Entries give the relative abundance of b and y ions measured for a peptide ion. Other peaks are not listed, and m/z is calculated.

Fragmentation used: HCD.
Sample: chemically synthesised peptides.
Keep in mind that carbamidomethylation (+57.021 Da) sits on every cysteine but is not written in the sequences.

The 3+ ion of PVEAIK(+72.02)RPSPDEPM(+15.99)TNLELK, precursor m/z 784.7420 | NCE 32
147.113 / 56 [y1]
197.128 / 100 [b2]
260.197 / 46 [y2]
326.171 / 56 [b3]
389.239 / 11 [y3]
397.208 / 31 [b4]
432.728 / 3 [y7²⁺]
433.758 / 6 [b7²⁺]
481.255 / 43 [y8²⁺]
502.324 / 3 [y4]
574.327 / 1 [b10²⁺]
616.366 / 4 [y5]
651.816 / 1 [y11²⁺]
696.362 / 7 [b12²⁺]
717.414 / 9 [y6]
743.858 / 1 [y13²⁺]
821.909 / 7 [y14²⁺]
864.450 / 2 [y7]
866.509 / 5 [b7]
921.967 / 17 [y15²⁺]
925.951 / 1 [b16²⁺]
978.509 / 10 [y16²⁺]
1014.028 / 23 [y17²⁺]
1078.549 / 43 [y18²⁺]
1128.083 / 17 [y19²⁺]
1205.572 / 1 [y10]
1262.674 / 33 [b11]
1302.625 / 1 [y11]
1391.717 / 6 [b12]
1486.709 / 3 [y13]

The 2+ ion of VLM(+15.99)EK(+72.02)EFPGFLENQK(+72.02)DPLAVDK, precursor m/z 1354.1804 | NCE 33
147.113 / 7 [y1]
262.140 / 38 [y2]
360.195 / 22 [b3]
361.208 / 19 [y3]
432.245 / 27 [y4]
489.238 / 10 [b4]
642.382 / 100 [y6]
689.354 / 15 [b5]
757.409 / 22 [y7]
818.396 / 20 [b6]
957.525 / 14 [y8]
965.465 / 11 [b7]
1199.627 / 10 [y10]
1328.669 / 9 [y11]
1441.753 / 12 [y12]
1742.896 / 36 [y15]
1889.964 / 8 [y16]

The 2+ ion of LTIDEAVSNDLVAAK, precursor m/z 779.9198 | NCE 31
147.113 / 21 [y1]
215.139 / 100 [b2]
218.150 / 7 [y2]
289.187 / 21 [y3]
328.223 / 7 [b3]
388.255 / 9 [y4]
443.250 / 17 [b4]
501.340 / 4 [y5]
616.366 / 5 [y6]
730.409 / 9 [y7]
742.398 / 9 [b7]
817.441 / 32 [y8]
916.510 / 19 [y9]
943.473 / 1 [b9]
987.547 / 19 [y10]
1116.589 / 4 [y11]
1231.616 / 16 [y12]
1341.690 / 2 [b13]
1344.701 / 7 [y13]
1445.748 / 2 [y14]

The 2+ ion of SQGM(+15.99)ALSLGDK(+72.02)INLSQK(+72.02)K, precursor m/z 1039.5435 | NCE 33
147.113 / 23 [y1]
216.098 / 32 [b2]
273.119 / 45 [b3]
347.229 / 56 [y2]
420.155 / 25 [b4]
475.287 / 17 [y3]
491.192 / 24 [b5]
562.320 / 86 [y4]
675.404 / 27 [y5]
789.446 / 73 [y6]
804.392 / 10 [b8]
902.531 / 39 [y7]
1102.647 / 28 [y8]
1217.674 / 15 [y9]
1274.695 / 100 [y10]
1387.779 / 40 [y11]
1474.811 / 93 [y12]
1587.895 / 34 [y13]
1658.932 / 17 [y14]

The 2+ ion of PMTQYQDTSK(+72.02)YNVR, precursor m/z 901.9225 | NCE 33
175.119 / 42 [y1]
229.101 / 59 [b2]
274.187 / 9 [y2]
330.148 / 34 [b3]
388.230 / 18 [y3]
458.207 / 27 [b4]
551.294 / 27 [y4]
621.270 / 8 [b5]
673.323 / 3 [y10²⁺]
749.329 / 4 [b6]
751.410 / 13 [y5]
838.442 / 33 [y6]
864.356 / 4 [b7]
939.489 / 73 [y7]
1054.516 / 66 [y8]
1182.575 / 100 [y9]
1345.638 / 98 [y10]
1473.697 / 27 [y11]
1574.745 / 36 [y12]
1705.785 / 9 [y13]

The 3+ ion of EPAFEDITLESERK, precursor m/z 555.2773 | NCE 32
147.113 / 100 [y1]
227.103 / 11 [b2]
260.148 / 6 [y4²⁺]
298.140 / 28 [b3]
303.214 / 9 [y2]
381.211 / 51 [y6²⁺]
431.735 / 18 [y7²⁺]
488.277 / 17 [y8²⁺]
519.289 / 26 [y4]
545.791 / 10 [y9²⁺]
610.312 / 44 [y10²⁺]
648.331 / 35 [y5]
683.846 / 12 [y11²⁺]
719.365 / 19 [y12²⁺]
761.415 / 34 [y6]
862.463 / 31 [y7]
975.547 / 8 [y8]
1219.616 / 4 [y10]